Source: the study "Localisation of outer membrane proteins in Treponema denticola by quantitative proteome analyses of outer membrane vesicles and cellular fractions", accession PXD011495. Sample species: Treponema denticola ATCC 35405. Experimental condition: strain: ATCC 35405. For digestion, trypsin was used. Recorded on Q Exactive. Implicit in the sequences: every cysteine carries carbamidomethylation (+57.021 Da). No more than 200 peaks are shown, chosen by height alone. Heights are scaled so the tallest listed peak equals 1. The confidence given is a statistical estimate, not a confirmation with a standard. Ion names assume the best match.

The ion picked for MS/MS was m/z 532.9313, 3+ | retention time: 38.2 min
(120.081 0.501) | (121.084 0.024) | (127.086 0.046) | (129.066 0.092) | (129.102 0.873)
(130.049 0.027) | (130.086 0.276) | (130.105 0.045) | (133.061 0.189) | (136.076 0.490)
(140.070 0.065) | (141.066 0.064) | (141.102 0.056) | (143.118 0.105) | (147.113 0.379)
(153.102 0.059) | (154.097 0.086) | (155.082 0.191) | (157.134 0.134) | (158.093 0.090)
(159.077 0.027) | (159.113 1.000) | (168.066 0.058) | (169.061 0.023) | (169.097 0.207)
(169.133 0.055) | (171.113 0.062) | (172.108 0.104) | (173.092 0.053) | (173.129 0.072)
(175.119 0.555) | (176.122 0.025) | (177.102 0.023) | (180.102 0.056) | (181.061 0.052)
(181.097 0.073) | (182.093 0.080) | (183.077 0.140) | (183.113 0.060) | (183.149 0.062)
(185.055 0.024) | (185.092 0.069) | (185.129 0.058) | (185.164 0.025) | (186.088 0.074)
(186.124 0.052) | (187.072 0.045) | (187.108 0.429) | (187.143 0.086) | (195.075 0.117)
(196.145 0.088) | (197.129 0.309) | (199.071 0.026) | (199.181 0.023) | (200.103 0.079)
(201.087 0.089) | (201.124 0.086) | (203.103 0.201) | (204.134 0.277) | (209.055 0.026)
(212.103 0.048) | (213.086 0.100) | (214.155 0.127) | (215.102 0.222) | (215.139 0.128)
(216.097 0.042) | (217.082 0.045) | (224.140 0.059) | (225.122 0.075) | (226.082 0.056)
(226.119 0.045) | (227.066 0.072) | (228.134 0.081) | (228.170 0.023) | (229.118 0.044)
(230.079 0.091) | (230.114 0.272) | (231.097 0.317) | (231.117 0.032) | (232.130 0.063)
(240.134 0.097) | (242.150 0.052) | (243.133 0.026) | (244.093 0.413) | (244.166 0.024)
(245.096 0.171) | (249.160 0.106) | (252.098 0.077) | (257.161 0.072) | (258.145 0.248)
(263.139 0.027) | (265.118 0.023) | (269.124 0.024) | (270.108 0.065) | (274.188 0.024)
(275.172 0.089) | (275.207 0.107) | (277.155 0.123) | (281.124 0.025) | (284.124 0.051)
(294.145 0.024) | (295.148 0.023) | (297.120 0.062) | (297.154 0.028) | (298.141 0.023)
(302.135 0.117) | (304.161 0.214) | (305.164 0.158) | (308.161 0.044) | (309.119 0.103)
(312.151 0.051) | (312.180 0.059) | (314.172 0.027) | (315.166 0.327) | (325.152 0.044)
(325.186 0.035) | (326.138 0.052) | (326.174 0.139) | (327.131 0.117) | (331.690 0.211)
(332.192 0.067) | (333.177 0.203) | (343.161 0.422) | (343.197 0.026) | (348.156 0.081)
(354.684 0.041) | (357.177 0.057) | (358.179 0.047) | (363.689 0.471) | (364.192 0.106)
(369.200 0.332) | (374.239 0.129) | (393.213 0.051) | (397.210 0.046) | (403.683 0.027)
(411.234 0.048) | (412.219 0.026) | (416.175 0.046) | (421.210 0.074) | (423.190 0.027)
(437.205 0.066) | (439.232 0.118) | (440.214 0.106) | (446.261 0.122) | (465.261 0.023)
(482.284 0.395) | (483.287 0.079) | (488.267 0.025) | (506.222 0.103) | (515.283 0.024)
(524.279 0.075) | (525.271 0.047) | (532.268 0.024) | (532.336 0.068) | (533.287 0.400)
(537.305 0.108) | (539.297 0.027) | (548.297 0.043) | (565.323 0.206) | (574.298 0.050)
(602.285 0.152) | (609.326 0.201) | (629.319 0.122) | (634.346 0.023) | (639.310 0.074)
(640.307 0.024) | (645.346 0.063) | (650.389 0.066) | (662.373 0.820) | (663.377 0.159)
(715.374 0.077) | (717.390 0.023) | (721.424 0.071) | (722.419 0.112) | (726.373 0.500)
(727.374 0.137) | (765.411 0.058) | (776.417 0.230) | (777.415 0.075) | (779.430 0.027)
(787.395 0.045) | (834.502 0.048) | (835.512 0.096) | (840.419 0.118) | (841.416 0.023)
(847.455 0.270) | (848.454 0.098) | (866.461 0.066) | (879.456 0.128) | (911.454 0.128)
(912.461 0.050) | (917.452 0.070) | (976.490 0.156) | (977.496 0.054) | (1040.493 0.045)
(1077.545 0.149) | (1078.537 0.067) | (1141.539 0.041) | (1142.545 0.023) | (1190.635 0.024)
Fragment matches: 175.119 is y1 +R | 312.180 is y2 +H | 369.200 is y3 +G | 482.284 is y4 +L | 629.319 is y5 +M(+15.99) | 315.166 is y5²⁺ | 726.373 is y6 +P | 363.689 is y6²⁺ | 840.419 is y7 +N | 911.454 is y8 +A | 1040.493 is y9 +E | 1141.539 is y10 +T | 215.102 is b2 +VD | 343.161 is b3 +Q | 158.093 is y1-NH3 | 465.261 is y4-NH3 | 565.323 is y5-CH4SO | 662.373 is y6-CH4SO | 331.690 is y6-CH4SO²⁺ | 776.417 is y7-CH4SO | 847.455 is y8-CH4SO | 1077.545 is y10-CH4SO | 1190.635 is y11-CH4SO | 325.152 is b3-H2O | 326.138 is b3-NH3 | 187.108 is a2 | 284.124 is int TEA-H2O | 302.135 is int TEA | 325.186 is int QLT-H2O | 343.197 is int QLT | 357.177 is int DQL | 358.179 is int PM(+15.99)L | 176.122 is y1 M+1 | 332.192 is y6-CH4SO²⁺ M+1 | 364.192 is y6²⁺ M+1 | 483.287 is y4 M+1 | 663.377 is y6-CH4SO M+1 | 727.374 is y6 M+1 | 777.415 is y7-CH4SO M+1 | 841.416 is y7 M+1 | 848.454 is y8-CH4SO M+1 | 912.461 is y8 M+1 | 1142.545 is y10 M+1
Candidate: VDQLTEANPM(+15.99)LGHR
How sure: very high
Mods: oxidation on M10 | Molecular formula: C66H109N21O23S | Calculated mass: 1595.7726 Da | Mass error: -0.3 ppm | Explained intensity: 32% | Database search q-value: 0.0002 | Organism: Treponema denticola | Order not shown by the fragments: V1-D2
Probable co-eluting peptide: SVNDLYVQK (2+, m/z 533.28): 147.113 is y1 | 275.172 is y2 | 374.239 is y3 | 416.175 is b4 | 537.305 is y4 | 650.389 is y5 | 765.411 is y6 | 879.456 is y7